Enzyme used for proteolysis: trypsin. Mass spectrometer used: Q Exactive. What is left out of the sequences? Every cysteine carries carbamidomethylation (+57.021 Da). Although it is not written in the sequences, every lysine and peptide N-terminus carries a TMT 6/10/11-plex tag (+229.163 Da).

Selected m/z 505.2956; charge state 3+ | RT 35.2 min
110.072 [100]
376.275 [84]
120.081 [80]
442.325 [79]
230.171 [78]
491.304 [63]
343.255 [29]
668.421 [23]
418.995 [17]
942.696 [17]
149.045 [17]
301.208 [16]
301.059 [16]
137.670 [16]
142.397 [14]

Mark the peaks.
y1 +K at 376.275 | y2 +D at 491.304 | b1 +L at 343.255 | b2 +V at 442.325 | b4 +PE at 668.421 | imm. H at 110.072 | imm. F at 120.081 | tag ion at 230.171

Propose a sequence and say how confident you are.
LVPEFAHDK - firm

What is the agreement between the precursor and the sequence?
Computed m/z 505.2975, giving -3.7 ppm error.

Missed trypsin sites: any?
No.

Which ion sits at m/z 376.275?
m/z 376.275 represents y1, namely the last residue (K), charge 1+.

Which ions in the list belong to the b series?
b1, b2 and b4.